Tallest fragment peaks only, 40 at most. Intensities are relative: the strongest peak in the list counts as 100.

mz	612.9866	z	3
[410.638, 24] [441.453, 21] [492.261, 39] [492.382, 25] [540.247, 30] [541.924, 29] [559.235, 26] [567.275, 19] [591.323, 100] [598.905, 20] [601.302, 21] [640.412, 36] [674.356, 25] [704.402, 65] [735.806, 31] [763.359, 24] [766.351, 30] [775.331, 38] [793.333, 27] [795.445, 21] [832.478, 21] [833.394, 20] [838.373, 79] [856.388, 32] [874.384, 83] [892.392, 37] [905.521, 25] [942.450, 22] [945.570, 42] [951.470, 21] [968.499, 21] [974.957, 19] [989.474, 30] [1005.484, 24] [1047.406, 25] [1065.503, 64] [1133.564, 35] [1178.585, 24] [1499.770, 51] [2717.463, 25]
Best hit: EKDGEFSVLQLVGM[Oxidation]LR
Certainty: 0.90
Not ruled out: nothing close
PTMs: oxidation on M14 | Elemental formula: C80H133N21O26S | Intensity explained: 44% | Bonds covered: 7 of 15 | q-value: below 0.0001 | From protein: Ephrin type-A receptor 2 (EPHA2, P29317) | Position in protein: 706-721 | Organism: Homo sapiens | Observed mass: 1835.938 Da | Stretches of unproven order: E1-E5, F6-S7, G13-R16
Labelled peaks:
[410.638, 24](?) [441.453, 21](?) [492.261, 39](y4) [492.382, 25](?) [540.247, 30](?) [541.924, 29](?) [559.235, 26](b5) [567.275, 19](b10++) [591.323, 100](y5) [598.905, 20](?) [601.302, 21](?) [640.412, 36](y6-CH4SO) [674.356, 25](?) [704.402, 65](y6) [735.806, 31](?) [763.359, 24](?) [766.351, 30](?) [775.331, 38](b7-H2O) [793.333, 27](b7) [795.445, 21](?) [832.478, 21](y7) [833.394, 20](?) [838.373, 79](?) [856.388, 32](?) [874.384, 83](b8-H2O) [892.392, 37](b8) [905.521, 25](?) [942.450, 22](?) [945.570, 42](y8) [951.470, 21](?) [968.499, 21](?) [974.957, 19](?) [989.474, 30](?) [1005.484, 24](b9) [1047.406, 25](?) [1065.503, 64](?) [1133.564, 35](b10) [1178.585, 24](?) [1499.770, 51](?) [2717.463, 25](?)

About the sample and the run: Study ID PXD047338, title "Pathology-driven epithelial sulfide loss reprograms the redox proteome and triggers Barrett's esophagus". The sample under study is from Homo sapiens. Sample conditions: material: esophageal biopsy. Cleavage enzyme: trypsin. Instrument = timsTOF Pro 2.